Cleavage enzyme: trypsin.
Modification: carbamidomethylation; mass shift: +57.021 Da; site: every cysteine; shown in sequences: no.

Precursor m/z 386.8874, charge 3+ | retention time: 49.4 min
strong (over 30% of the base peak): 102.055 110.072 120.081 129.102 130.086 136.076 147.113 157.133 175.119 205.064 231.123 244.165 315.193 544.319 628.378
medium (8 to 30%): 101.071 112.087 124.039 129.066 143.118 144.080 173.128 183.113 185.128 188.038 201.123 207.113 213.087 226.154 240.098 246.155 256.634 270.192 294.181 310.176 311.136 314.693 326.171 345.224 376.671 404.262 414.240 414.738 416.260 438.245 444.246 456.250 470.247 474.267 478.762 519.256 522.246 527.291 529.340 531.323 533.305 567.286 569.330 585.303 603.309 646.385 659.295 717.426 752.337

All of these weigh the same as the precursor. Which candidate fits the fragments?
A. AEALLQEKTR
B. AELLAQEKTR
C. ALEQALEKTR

Option C. Matched b and y ion counts: 4 for A, 4 for B and 6 for C.

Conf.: 99%
Identified fragments: 101.071 [imm. Q], 102.055 [imm. E], 112.087 [imm. R-NH3], 157.133 [a2], 175.119 [y1], 185.128 [b2], 314.693 [y5-H2O²⁺], 404.262 [y3], 414.240 [y7-H2O²⁺], 478.762 [y8-H2O²⁺], 533.305 [y4], 628.378 [y5-H2O], 646.385 [y5], 717.426 [y6]